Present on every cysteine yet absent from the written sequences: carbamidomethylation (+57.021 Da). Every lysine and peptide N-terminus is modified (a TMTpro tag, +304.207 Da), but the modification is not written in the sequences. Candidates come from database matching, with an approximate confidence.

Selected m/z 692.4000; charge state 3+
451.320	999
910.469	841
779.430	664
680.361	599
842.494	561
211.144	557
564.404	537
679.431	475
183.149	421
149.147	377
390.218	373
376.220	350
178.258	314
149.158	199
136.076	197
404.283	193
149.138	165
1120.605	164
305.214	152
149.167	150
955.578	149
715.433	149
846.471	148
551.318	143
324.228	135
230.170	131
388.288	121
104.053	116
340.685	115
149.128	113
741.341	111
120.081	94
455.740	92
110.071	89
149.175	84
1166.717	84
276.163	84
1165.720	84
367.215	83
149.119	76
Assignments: 451.320 -> y1 +K | 564.404 -> y2 +L | 679.431 -> y3 +D | 842.494 -> y4 +Y | 955.578 -> y5 +I | 1165.720 -> y7 +PL | 404.283 -> b1 +V | 551.318 -> b2 +M[+15.9949] | 680.361 -> b3 +E | 779.430 -> b4 +V | 910.469 -> b5 +M | 1120.605 -> b7 +PL | 715.433 -> b4-CH4SO | 846.471 -> b5-CH4SO | 183.149 -> int(PL-CO) | 211.144 -> int(PL) | 324.228 -> int(PLI) | 104.053 -> immonium M | 136.076 -> immonium Y | 305.214 -> whole tag | 1166.717 -> y7 M+1
Likeliest peptide: VM[+15.9949]EVMPLIYDLK
ID confidence: 0.99
Modified residues: oxidation on M2; Elemental formula: C83[13C]14H161N15[15N]4O25S2; Calculated mass: 2074.1704 Da; Bond coverage: 10 of 11; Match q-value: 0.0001; From protein: Pyruvate dehydrogenase phosphatase regulatory subunit, mitochondrial (Pdpr, Q7TSQ8); Location: 433-444; Precursor neutral mass: 2074.178 Da

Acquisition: The sample was taken from Mus musculus. The sample: material: heart. Digestion protease: trypsin. Mass spectrometer Orbitrap Fusion Lumos, fragmentation HCD.